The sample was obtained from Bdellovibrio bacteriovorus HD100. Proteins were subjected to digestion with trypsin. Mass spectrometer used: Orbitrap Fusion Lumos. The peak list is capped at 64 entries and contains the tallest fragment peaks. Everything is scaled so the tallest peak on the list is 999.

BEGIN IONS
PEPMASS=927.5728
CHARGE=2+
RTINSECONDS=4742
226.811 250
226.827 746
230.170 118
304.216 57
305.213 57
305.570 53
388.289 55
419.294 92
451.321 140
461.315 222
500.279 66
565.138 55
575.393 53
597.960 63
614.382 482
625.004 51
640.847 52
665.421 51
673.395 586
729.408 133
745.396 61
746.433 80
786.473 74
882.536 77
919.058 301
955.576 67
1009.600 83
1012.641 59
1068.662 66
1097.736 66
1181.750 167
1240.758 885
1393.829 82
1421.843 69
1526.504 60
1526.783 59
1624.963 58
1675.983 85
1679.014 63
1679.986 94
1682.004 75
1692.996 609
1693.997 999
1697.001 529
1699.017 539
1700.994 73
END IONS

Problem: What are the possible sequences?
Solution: (tmtpro)-RPDLILLDYK(tmtpro)
Assignment confidence: confident, 99%

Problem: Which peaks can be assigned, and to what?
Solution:
whole tag: 305.213
y1: 451.321
b1: 461.315
y2: 614.382
int. PDLILL: 665.421
b3: 673.395
y3: 729.408
b4: 786.473
b5-17: 882.536
parent-17(2+): 919.058
y5: 955.576
b6: 1012.641
y6: 1068.662
y7: 1181.750
b8: 1240.758
y9: 1393.829

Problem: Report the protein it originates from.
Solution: Two-component response regulator (Bd0233, Q6MR66), residues 72 to 81.